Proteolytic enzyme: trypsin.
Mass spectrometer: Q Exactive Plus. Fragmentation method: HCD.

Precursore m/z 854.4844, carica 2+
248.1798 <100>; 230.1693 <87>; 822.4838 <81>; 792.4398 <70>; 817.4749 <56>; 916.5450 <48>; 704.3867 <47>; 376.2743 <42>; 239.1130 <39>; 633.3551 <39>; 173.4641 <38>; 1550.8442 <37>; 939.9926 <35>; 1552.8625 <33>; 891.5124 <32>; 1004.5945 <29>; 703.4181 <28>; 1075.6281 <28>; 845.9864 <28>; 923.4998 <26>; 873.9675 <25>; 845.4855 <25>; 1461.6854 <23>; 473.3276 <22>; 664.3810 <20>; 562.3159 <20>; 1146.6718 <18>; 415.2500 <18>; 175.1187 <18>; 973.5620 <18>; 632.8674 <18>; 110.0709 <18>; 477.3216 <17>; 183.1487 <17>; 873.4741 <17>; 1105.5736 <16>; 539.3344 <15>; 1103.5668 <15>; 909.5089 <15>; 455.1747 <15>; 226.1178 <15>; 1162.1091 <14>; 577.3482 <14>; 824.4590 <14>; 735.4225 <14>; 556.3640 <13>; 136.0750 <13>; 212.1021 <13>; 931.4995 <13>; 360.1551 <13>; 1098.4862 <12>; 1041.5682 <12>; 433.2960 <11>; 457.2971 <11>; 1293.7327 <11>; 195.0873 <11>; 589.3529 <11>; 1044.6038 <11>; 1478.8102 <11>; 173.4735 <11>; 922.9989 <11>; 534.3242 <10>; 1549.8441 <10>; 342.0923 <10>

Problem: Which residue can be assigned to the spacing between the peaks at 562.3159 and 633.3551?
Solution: The difference is 71.0392, which corresponds to alanine (A), residue mass 71.0371.

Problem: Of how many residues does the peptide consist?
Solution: A total of 14 residues.

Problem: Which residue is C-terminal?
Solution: Lysine [K].

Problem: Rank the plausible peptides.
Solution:
- [TMT6plex]-GQFAALVGASGSGK[TMT6plex] 0.90

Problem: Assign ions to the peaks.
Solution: whole tag = 230.1693; y1 = 376.2743; b2 = 415.2500; y2 = 433.2960; a3 = 534.3242; b3 = 562.3159; y4 = 577.3482; b4 = 633.3551; y5 = 664.3810; b5 = 704.3867; y6 = 735.4225; y7 = 792.4398; b6 = 817.4749; precursor-H2O++ = 845.4855; precursor-NH3++ = 845.9864; y8 = 891.5124; b7 = 916.5450; b8 = 973.5620; y9 = 1004.5945; b9 = 1044.6038; y10 = 1075.6281; y11 = 1146.6718; y12 = 1293.7327

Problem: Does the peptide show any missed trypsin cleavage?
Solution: Count: 0.